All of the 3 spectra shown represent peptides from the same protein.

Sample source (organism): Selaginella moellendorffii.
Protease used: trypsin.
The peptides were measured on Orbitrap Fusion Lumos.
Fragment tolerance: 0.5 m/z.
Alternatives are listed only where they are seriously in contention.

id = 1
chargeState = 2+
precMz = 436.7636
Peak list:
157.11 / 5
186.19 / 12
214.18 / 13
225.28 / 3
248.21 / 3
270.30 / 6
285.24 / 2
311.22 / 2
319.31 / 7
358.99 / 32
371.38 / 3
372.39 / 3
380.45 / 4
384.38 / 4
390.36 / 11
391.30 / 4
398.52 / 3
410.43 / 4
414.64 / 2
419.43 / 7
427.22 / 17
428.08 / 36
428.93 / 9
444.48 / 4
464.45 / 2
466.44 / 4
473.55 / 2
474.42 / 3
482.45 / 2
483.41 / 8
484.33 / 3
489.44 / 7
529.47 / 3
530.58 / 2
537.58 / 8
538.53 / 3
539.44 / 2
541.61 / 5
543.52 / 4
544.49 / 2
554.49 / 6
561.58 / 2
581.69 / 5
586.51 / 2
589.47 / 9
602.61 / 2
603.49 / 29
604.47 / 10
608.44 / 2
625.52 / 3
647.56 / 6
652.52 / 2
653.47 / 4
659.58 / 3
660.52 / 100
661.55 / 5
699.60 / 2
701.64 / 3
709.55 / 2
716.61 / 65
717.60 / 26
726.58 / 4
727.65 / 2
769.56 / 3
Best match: GVLNVAATK [99%]
Ions assigned: 716.61 (y7) | 428.08 (precursor-18^2) | 358.99 (y7^2) | 603.49 (y6) | 717.60 (y7 iso1) | 390.36 (y4) | 604.47 (y6 iso1) | 483.41 (b5) | 319.31 (y3) | 489.44 (y5) | 270.30 (b3) | 554.49 (b6) | 157.11 (b2) | 466.44 (b5-17) | 726.58 (b8) | 384.38 (b4) | 391.30 (y4 iso1) | 625.52 (b7) | 484.33 (b5 iso1) | 248.21 (y2) | 709.55 (b8-17) | 608.44 (b7-17) | 727.65 (b8 iso1)

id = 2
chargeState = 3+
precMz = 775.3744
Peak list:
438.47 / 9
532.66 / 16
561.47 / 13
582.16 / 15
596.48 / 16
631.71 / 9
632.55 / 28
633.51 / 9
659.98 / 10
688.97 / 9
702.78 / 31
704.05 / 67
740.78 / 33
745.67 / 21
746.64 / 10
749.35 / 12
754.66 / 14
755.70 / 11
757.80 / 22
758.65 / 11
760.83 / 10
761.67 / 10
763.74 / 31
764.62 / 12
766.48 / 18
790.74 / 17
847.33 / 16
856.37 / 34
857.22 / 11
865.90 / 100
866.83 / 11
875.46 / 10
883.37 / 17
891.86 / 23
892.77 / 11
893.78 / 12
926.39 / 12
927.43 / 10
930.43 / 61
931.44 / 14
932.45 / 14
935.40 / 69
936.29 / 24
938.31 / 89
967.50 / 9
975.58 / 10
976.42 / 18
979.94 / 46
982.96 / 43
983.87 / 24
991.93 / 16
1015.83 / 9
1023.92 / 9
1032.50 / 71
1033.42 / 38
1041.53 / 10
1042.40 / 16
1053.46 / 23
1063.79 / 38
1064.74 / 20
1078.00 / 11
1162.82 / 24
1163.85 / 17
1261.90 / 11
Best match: AVATISAGNDDFVGNM[Oxidation]IADAIDK [99%]
Ions assigned: 935.40 (y18^2) | 1063.79 (y10) | 856.37 (y16^2) | 632.55 (y6) | 1162.82 (y11 or b12) | 891.86 (y17^2) | 745.67 (y7) | 1064.74 (y10 iso1) | 790.74 (b16^2) | 1042.40 (y20^2) | 532.66 (y10^2) | 991.93 (y19^2) | 847.33 (b17^2 or y16-18^2) | 582.16 (y11^2 or b12^2) | 561.47 (y5) | 1078.00 (y21^2) | 1261.90 (b13) | 659.98 (b14^2) | 975.58 (b20^2) | 746.64 (y7 iso1) | 631.71 (b13^2) | 438.47 (b5-18) | 1015.83 (b11) | 633.51 (y6 iso1)

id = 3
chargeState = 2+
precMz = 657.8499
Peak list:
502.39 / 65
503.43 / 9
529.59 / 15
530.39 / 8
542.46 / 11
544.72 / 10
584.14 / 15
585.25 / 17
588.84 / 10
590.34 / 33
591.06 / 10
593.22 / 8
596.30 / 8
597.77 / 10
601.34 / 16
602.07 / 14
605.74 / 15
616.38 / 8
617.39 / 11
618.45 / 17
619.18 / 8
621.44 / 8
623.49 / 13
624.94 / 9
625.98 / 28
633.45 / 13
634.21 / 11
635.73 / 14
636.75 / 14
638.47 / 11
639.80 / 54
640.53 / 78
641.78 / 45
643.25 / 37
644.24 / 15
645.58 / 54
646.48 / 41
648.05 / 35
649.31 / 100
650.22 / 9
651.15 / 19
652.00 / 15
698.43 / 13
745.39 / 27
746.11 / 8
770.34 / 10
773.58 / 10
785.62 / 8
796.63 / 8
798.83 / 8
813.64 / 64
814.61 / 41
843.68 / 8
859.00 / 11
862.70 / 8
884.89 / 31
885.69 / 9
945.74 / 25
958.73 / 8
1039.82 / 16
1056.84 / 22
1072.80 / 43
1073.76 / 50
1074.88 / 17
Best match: IKQSLQDPEEK [99%]
Ions assigned: 649.31 (precursor-18^2) | 502.39 (y4) | 813.64 (b7) | 1073.76 (y9) | 814.61 (b7 iso1) | 745.39 (y6) | 945.74 (y8) | 1074.88 (y9 iso1) | 1039.82 (b9) | 617.39 (y5) | 503.43 (y4 iso1) | 796.63 (b7-17) | 785.62 (a7)

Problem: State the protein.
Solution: RuBisCO large subunit-binding protein subunit alpha, chloroplastic (SELMODRAFT_104038, D8RRA0).

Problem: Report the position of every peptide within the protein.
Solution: AVATISAGNDDFVGNMIADAIDK (150-172), GVLNVAATK (273-281), IKQSLQDPEEK (433-443).

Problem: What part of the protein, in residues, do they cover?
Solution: The sequence coverage is 43 of 546 residues, equal to 8%.